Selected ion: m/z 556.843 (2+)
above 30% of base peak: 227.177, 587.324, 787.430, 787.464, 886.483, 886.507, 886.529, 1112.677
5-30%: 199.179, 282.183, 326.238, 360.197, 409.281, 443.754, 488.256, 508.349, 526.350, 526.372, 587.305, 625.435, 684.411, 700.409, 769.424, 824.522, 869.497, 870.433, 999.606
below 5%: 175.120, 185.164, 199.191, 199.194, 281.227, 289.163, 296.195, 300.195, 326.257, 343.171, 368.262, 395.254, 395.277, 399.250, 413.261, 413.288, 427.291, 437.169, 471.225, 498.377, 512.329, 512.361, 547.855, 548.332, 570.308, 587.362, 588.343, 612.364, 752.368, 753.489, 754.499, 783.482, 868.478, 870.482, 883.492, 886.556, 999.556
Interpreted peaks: 175.12: y1+ | 199.18: a2+ | 227.18: b2+ | 289.16: y2+ | 326.24: b3+ | 343.17: y3-NH3+ | 360.20: y3+ | 443.75: y8++ | 471.23: y4-NH3+ | 488.26: y4+ | 508.35: b5-H2O+ | 526.35: b5+ | 548.33: precursor-NH3++ | 570.31: y5-NH3+ | 587.32: y5+ | 625.44: b6+ | 700.41: y6+ | 753.49: b7+ | 769.42: y7-H2O+ | 787.43: y7+ | 824.52: b8+ | 869.50: y8-NH3+ | 886.51: y8+ | 999.61: y9+ | 1112.68: precursor+
ID: ILVSLVQANR 0.99
Theoretical neutral mass: 1111.6713 Da
Intensity explained: 65%
Bonds covered: 9 of 9
Organism: Fasciola hepatica
Observed mass: 1111.671 Da

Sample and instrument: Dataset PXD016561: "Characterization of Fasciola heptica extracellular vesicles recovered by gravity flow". The sample was taken from Fasciola hepatica. Conditions of this sample: material: extracellular vesicles from excretory-secretory products; time: adult stage, 5 h culture; extract: gravity flow dialysis isolation. The proteins were cleaved with trypsin.